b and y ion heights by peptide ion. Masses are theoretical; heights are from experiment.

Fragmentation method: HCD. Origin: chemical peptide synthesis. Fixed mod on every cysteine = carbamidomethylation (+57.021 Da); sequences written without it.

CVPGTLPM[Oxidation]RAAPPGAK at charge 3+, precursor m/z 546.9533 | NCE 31
147.1128(7) [y1]
218.1499(3) [y2]
260.1064(19) [b2]
372.2242(5) [y4]
469.2769(20) [y5]
506.2738(6) [y10^2]
562.8159(1) [y11^2]
613.3397(5) [y12^2]
634.3179(1) [b12^2]
641.8505(12) [y13^2]
690.3768(100) [y14^2]
1011.5404(8) [y10]

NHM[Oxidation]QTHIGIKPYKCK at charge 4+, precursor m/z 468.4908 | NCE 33
147.1128(44) [y1]
252.1091(58) [b2]
307.1435(68) [y2]
348.1809(91) [y5^2]
383.1585(30) [b6^2]
412.2284(17) [y6^2]
415.2375(18) [y10^3]
435.2384(38) [y3]
448.9201(9) [y11^3]
497.2811(61) [y8^2]
522.2733(12) [b13^3]
524.7533(13) [b9^2]
540.6180(21) [y13^3]
553.8232(85) [y9^2]
598.3018(39) [y4]
622.3526(16) [y10^2]
628.2508(15) [b5]
695.3545(100) [y5]

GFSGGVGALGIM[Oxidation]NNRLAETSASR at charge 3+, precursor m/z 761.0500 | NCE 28
175.1190(4) [y1]
205.0972(10) [b2]
292.1292(6) [b3]
406.1721(4) [b5]
505.2405(7) [b6]
633.2991(5) [b8]
650.3104(3) [y6]
683.3306(10) [y12^2]
739.8726(6) [y13^2]
746.3832(4) [b9]
768.3834(45) [y14^2]
824.9254(31) [y15^2]
860.4440(15) [y16^2]
888.9547(100) [y17^2]
938.4889(12) [y18^2]
966.9996(15) [y19^2]
995.5104(16) [y20^2]
1039.0264(23) [y21^2]

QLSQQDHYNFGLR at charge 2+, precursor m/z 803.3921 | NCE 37
175.1190(64) [y1]
345.2245(30) [y3]
453.7327(17) [y7^2]
492.2929(37) [y4]
557.7493(9) [b9^2]
606.3358(62) [y5]
631.2834(32) [b10^2]
739.3628(43) [y12^2]
769.3992(90) [y6]
906.4581(100) [y7]
1021.4850(55) [y8]
1149.5436(34) [y9]
1261.5596(9) [b10]

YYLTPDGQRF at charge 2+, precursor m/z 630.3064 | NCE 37
166.0863(7) [y1]
322.1874(3) [y2]
327.1339(59) [b2]
410.7010(2) [y7^2]
440.2180(4) [b3]
450.2459(1) [y3]
507.2674(95) [y4]
541.2657(1) [b4]
622.2944(19) [y5]
719.3471(100) [y6]
820.3948(42) [y7]
933.4789(54) [y8]
1096.5422(8) [y9]

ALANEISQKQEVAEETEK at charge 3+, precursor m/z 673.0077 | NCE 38
147.1128(33) [y1]
185.1284(100) [b2]
256.1656(11) [b3]
276.1554(19) [y2]
370.2085(2) [b4]
377.2031(44) [y3]
499.2511(10) [b5]
506.2457(25) [y4]
595.7986(8) [y10^2]
635.2883(24) [y5]
703.3439(10) [y12^2]
706.3254(60) [y6]
759.8859(5) [y13^2]
805.3938(33) [y7]
824.4072(2) [y14^2]
881.4287(7) [y15^2]
916.9473(6) [y16^2]
934.4364(27) [y8]
1062.4950(25) [y9]
1190.5900(16) [y10]
1318.6486(2) [y11]
1405.6805(14) [y12]

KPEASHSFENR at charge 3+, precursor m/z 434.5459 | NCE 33
175.1190(23) [y1]
226.1550(5) [b2]
289.1619(23) [y2]
325.6665(10) [b6^2]
369.1825(4) [b7^2]
395.1855(19) [y6^2]
418.2045(29) [y3]
426.2347(4) [b4]
438.7016(11) [y7^2]
474.2201(21) [y8^2]
513.2667(14) [b5]
538.7414(24) [y9^2]
565.2729(48) [y4]
587.2678(82) [y10^2]
650.3256(4) [b6]
652.3049(100) [y5]
789.3638(25) [y6]
876.3959(24) [y7]
947.4330(35) [y8]
1076.4756(13) [y9]

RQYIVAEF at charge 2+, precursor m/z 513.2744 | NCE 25
166.0863(68) [y1]
281.1608(3) [b4^2]
295.1288(8) [y2]
330.6950(8) [b5^2]
366.1660(5) [y3]
366.2136(10) [b6^2]
430.7349(4) [b7^2]
448.2303(2) [b3]
465.2344(2) [y4]
561.3143(22) [b4]
660.3828(61) [b5]
731.4199(73) [b6]
860.4625(100) [b7]

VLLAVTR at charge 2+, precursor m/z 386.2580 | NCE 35
175.1190(29) [y1]
213.1598(18) [b2]
276.1666(42) [y2]
375.2350(100) [y3]

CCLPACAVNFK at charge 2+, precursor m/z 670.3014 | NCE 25
147.1128(2) [y1]
294.1812(2) [y2]
321.0686(39) [b2]
408.2242(6) [y3]
434.1526(32) [b3]
453.7287(7) [y8^2]
507.2926(2) [y4]
510.2708(3) [y9^2]
531.2054(1) [b4]
578.3297(3) [y5]
590.2861(1) [y10^2]
602.2425(1) [b5]
738.3604(4) [y6]
762.2732(1) [b6]
809.3975(4) [y7]
833.3103(1) [b7]
906.4502(100) [y8]
932.3787(2) [b8]
1019.5342(20) [y9]
1046.4216(1) [b9]
1179.5649(1) [y10]
1193.4900(1) [b10]

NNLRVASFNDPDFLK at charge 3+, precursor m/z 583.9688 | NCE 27
147.1128(9) [y1]
229.0931(15) [b2]
249.6428(2) [b4^2]
260.1969(5) [y2]
299.1770(2) [b5^2]
310.1761(16) [y5^2]
334.6956(5) [b6^2]
342.1772(2) [b3]
367.6896(2) [y6^2]
378.2116(3) [b7^2]
407.2653(11) [y3]
498.2783(7) [b4]
508.7672(3) [b9^2]
522.2922(6) [y4]
566.2807(3) [b10^2]
597.3467(11) [b5]
619.3450(100) [y5]
668.3839(19) [b6]
704.8646(11) [y12^2]
734.3719(29) [y6]
755.4158(40) [b7]
761.4066(36) [y13^2]
818.4281(13) [y14^2]
848.4149(51) [y7]
902.4843(20) [b8]
995.4833(10) [y8]
1016.5272(2) [b9]
1082.5153(12) [y9]
1131.5542(3) [b10]

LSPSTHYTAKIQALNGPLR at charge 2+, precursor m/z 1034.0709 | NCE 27
175.1190(7) [y1]
442.2773(6) [y4]
556.3202(6) [y5]
623.3148(7) [b6]
669.4042(4) [y6]
740.4413(4) [y7]
786.3781(13) [b7]
791.4467(17) [y14^2]
841.9705(12) [y15^2]
868.4999(14) [y8]
887.4258(5) [b8]
934.0129(100) [y17^2]
958.4629(6) [b9]
977.5289(14) [y18^2]
981.5840(16) [y9]
1086.5579(5) [b10]
1109.6790(10) [y10]
1180.7161(12) [y11]
1199.6418(5) [b11]
1281.7638(24) [y12]
1444.8270(15) [y13]
1581.8860(8) [y14]

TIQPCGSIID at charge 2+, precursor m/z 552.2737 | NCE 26
134.0448(32) [y1]
215.1390(62) [b2]
247.1288(99) [y2]
343.1976(46) [b3]
440.2504(2) [b4]
504.2664(3) [y5]
600.2810(5) [b5]
664.2971(4) [y6]
744.3345(8) [b7]
761.3498(68) [y7]
857.4186(100) [b8]
889.4084(18) [y8]
970.5026(8) [b9]

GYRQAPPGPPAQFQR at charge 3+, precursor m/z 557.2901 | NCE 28
175.1190(4) [y1]
288.6481(2) [b5^2]
303.1775(2) [y2]
337.1745(56) [b6^2]
373.7008(9) [y6^2]
377.1932(4) [b3]
385.7008(14) [b7^2]
414.2116(39) [b8^2]
422.2272(100) [y7^2]
450.2459(5) [y3]
462.7379(29) [b9^2]
499.2643(6) [y9^2]
505.2518(3) [b4]
511.2643(5) [b10^2]
546.7829(3) [b11^2]
547.7907(43) [y10^2]
576.2889(39) [b5]
578.3045(8) [y4]
610.8122(1) [b12^2]
649.3416(8) [y5]
673.3416(5) [b6]
725.3891(1) [y13^2]
746.3944(88) [y6]
827.4158(84) [b8]
843.4471(23) [y7]
900.4686(21) [y8]
997.5214(20) [y9]